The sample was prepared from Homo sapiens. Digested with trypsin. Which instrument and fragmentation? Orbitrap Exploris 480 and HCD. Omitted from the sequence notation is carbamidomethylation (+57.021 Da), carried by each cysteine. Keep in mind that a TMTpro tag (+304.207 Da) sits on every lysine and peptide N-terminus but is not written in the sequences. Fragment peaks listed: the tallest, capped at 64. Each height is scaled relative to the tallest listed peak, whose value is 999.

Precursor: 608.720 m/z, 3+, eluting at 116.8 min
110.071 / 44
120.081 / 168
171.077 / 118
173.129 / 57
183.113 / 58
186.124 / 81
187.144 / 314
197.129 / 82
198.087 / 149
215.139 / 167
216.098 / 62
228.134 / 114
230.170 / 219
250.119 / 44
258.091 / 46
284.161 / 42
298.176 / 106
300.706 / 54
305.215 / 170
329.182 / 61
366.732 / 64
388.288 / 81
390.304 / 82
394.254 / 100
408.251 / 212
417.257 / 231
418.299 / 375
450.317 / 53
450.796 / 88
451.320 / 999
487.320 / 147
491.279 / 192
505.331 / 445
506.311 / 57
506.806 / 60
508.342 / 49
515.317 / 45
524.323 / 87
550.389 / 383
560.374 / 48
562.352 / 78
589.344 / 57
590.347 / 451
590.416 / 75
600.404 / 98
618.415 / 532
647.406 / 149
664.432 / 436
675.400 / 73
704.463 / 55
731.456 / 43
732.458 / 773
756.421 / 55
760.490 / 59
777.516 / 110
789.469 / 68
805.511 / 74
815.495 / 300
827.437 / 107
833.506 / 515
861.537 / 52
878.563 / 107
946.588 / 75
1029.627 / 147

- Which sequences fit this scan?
  ISLNTLTLNVK
Match probability: 0.99
Competing matches: none found

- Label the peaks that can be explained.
  187.144 int. TL-CO; 197.129 int. TL-H2O; 198.087 int. NT-H2O; 215.139 int. TL; 216.098 int. NT; 228.134 int. LN; 305.215 whole tag; 329.182 int. LNT; 390.304 a1; 418.299 b1; 451.320 y1; 487.320 b2-H2O; 505.331 b2; 550.389 y2; 590.416 a3; 600.404 b3-H2O; 618.415 b3; 647.406 y3-NH3; 664.432 y3; 704.463 a4; 732.458 b4; 760.490 y4-NH3; 777.516 y4; 805.511 a5; 815.495 b5-H2O; 833.506 b5; 861.537 y5-NH3; 878.563 y5; 946.588 b6; 1029.627 b7-H2O

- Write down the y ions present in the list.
  y1, y2, y3, y4 and y5.

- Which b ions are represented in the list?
  b1, b2, b3, b4, b5 and b6.

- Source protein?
  Flotillin-1 (FLOT1, O75955), residues 41 to 51.

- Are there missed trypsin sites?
  No missed sites.